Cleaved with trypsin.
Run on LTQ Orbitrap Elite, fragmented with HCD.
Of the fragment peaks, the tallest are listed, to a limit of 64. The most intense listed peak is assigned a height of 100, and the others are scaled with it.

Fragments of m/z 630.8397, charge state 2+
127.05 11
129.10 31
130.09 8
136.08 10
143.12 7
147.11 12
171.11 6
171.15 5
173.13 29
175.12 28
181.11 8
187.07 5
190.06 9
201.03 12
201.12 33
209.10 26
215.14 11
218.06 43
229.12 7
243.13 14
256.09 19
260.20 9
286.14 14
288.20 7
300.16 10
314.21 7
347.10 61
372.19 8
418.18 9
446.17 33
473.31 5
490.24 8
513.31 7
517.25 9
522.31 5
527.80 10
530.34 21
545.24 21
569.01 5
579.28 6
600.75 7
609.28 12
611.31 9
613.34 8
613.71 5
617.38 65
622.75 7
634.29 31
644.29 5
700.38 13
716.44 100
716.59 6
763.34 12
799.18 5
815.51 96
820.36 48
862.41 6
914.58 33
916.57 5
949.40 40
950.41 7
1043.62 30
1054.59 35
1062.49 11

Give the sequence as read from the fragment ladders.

The neutral mass of the precursor (m/z 630.8397, 2+) is 1259.665 Da.

From the C-terminus, the y series, with water plus one proton (19.018) as its origin:
y1 175.12: +156.10 = R
y2 288.20: +113.08 = L/I
y3 473.31: +185.11 = K(+57.02)
y4 530.34: +57.03 = G
y5 617.38: +87.04 = S
y6 716.44: +99.06 = V
y7 815.51: +99.07 = V
y8 914.58: +99.07 = V
y9 1043.62: +129.04 = E
Beyond the last y ion, up to the whole peptide (MH+): 217.05 = a mass that would fit C(+57.02) + G

Beginning at a proton (1.007), read the b ions from the N-terminus:
b2 218.06: +217.05 = a mass that would fit C(+57.02) + G
b3 347.10: +129.04 = E
b4 446.17: +99.07 = V
b5 545.24: +99.07 = V

Reading, N- to C-terminus: <gap 217.05>EVVVSGK[+57.0215]LR (unresolved stretches are given as masses). Read L as L or I.

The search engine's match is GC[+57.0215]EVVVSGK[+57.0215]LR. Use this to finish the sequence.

217.05 = GC[+57.0215] (calculated 217.052)
The peptide's calculated mass is 1259.666 Da.

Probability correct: 0.90
Fragment annotation: 175.12 -> y1 | 190.06 -> a2 | 201.12 -> int. EV-CO | 218.06 -> b2 | 229.12 -> int. EV | 288.20 -> y2 | 347.10 -> b3 | 418.18 -> a4 | 446.17 -> b4 | 473.31 -> y3 | 513.31 -> y4-NH3 | 522.31 -> y9++ | 530.34 -> y4 | 545.24 -> b5 | 617.38 -> y5 | 716.44 -> y6 | 815.51 -> y7 | 914.58 -> y8 | 1043.62 -> y9